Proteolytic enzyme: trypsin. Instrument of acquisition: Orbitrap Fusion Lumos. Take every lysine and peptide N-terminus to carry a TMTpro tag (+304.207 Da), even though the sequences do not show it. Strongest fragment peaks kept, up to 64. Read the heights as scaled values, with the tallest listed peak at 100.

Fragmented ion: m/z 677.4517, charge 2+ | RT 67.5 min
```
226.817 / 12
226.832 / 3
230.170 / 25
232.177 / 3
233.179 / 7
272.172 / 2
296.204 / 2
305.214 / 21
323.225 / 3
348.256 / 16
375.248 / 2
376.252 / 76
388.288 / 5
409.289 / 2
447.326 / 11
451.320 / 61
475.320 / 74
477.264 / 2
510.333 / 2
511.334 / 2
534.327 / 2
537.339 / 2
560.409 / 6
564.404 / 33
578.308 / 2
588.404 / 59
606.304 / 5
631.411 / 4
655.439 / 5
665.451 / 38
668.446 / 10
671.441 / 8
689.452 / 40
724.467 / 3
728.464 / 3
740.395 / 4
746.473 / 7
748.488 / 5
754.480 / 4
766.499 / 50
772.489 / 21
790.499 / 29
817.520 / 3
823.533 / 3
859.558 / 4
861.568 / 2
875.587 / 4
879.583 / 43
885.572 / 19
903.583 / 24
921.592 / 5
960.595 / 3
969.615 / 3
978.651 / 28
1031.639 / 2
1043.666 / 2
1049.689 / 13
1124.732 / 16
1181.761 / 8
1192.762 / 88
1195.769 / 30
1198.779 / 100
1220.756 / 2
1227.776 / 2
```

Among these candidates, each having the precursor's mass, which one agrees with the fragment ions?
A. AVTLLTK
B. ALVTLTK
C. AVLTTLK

Answer: C
b and y ions matched in the spectrum: 8 for A, 8 for B and 12 for C.

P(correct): 99%
Matched peaks: 305.214 is tag ion; 348.256 is a1; 376.252 is b1; 447.326 is a2; 451.320 is y1; 475.320 is b2; 560.409 is a3; 564.404 is y2; 588.404 is b3; 665.451 is y3; 668.446 is precursor-18^2+; 671.441 is b4-18; 689.452 is b4; 748.488 is y4-18; 766.499 is y4; 772.489 is b5-18; 790.499 is b5; 861.568 is y5-18; 875.587 is a6; 879.583 is y5; 885.572 is b6-18; 903.583 is b6; 978.651 is y6